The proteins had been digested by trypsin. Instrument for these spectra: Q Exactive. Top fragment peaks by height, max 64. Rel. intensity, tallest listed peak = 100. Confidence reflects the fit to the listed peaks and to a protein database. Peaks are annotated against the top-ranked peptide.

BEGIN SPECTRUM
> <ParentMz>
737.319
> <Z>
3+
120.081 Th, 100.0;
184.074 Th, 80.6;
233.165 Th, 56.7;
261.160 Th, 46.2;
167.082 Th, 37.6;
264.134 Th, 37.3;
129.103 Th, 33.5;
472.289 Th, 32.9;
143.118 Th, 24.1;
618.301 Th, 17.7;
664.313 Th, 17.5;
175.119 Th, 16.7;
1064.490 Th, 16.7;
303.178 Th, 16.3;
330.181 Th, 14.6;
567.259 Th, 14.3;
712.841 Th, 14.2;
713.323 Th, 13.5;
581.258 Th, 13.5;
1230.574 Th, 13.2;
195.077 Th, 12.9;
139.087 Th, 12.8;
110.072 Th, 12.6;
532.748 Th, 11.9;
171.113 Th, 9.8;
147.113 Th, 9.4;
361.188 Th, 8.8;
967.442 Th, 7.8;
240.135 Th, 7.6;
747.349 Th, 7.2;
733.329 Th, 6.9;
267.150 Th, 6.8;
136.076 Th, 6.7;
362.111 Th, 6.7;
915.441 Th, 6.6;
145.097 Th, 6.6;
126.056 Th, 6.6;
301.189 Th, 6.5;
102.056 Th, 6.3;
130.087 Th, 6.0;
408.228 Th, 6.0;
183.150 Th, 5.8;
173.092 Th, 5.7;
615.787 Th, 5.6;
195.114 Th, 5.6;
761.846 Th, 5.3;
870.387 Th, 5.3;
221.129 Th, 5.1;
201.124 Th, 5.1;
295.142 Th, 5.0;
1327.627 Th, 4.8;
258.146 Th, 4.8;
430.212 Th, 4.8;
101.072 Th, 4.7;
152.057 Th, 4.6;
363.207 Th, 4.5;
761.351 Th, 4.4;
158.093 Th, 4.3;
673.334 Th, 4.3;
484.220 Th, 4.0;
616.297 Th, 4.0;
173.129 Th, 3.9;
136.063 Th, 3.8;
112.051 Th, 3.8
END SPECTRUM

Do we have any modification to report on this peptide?
The answer is yes: phosphorylation on S5 and phosphorylation on S9.

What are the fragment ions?
175.119: y1 +R, 303.178: y2 +Q, 618.301: y4 +WE, 733.329: y5 +D, 870.387: y6 +H, 967.442: y7 +P, 484.220: y7^2, 1064.490: y8 +P, 532.748: y8^2, 261.160: b2 +LF, 408.228: b3 +F, 158.093: y1-NH3, 567.259: y9-H3PO4^2, 1230.574: y10-H3PO4, 615.787: y10-H3PO4^2, 1327.627: y11-H3PO4, 664.313: y11-H3PO4^2, 712.841: y12-H3PO4^2, 233.165: a2, 195.114: int. PP, 267.150: int. FF-CO, 295.142: int. FF, 362.111: int. S(ph)PP, 101.072: imm Q, 102.056: imm E, 110.072: imm H, 120.081: imm F

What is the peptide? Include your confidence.
1) LFFIS(ph)PPPS(ph)PPHDWEQR	99%

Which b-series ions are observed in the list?
b2 and b3.